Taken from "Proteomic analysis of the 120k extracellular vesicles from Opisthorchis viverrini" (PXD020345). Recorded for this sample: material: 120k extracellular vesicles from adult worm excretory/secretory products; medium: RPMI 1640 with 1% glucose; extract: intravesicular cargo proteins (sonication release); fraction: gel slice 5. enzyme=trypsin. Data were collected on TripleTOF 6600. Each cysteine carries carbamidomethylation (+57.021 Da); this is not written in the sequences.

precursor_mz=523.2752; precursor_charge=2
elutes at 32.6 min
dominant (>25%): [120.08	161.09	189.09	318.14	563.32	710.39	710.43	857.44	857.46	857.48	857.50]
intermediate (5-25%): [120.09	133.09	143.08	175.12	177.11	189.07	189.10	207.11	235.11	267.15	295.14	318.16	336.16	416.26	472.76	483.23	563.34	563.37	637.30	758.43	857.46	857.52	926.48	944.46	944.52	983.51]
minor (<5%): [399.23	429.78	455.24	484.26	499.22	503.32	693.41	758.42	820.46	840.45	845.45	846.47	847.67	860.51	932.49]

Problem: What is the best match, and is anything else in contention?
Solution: TSFFFQLR (prob. 0.99)

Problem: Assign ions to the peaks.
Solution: imm F (120.08) | a2 (161.09) | y1 (175.12) | b2 (189.09) | b3-H2O (318.14) | b3 (336.16) | y3-NH3 (399.23) | y3 (416.26) | y7^2 (472.76) | b4 (483.23) | y4 (563.32) | y5 (710.39) | y6-NH3 (840.45) | y6 (857.46) | y7-H2O (926.48) | y7 (944.52)

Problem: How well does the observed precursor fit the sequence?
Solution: The deviation from the calculated m/z of 523.2769 is -3.3 ppm.

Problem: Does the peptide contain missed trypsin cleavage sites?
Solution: Zero missed sites.

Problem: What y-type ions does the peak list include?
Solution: y1, y3, y4, y5, y6 and y7.

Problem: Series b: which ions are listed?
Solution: b2, b3 and b4.